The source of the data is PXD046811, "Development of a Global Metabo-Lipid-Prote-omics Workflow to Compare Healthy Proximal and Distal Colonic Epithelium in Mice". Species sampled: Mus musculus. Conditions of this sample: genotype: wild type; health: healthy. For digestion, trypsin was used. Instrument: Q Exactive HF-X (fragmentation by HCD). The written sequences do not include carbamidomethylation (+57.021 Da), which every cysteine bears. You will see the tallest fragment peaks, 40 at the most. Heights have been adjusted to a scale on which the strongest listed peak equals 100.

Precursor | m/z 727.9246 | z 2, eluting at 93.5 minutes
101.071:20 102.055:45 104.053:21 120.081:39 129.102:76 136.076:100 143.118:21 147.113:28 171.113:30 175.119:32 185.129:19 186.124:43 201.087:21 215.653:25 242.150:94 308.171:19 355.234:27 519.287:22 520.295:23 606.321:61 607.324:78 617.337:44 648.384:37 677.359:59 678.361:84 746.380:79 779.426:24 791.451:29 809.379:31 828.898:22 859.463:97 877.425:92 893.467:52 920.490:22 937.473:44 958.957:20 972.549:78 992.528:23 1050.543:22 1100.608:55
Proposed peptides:
- GIALQLLEAQAATR (0.90)
PTMs: none; Molecular formula: C63H111N19O20; Precursor error: +6.4 ppm; Backbone bonds with an ion: 8 of 13; Source protein: Epiplakin (Eppk1, Q8R0W0); Location: 320-333; Organism: Mus musculus; Neutral mass: 1453.835 Da
Fragment matches: Imm-Q = 101.071, Imm-E = 102.055, a2 = 143.118, b2 = 171.113, y1 = 175.119, b3 = 242.150, b4 = 355.234, y6 = 617.337, y7 = 746.380, y8 = 859.463, y9 = 972.549, y10 = 1100.608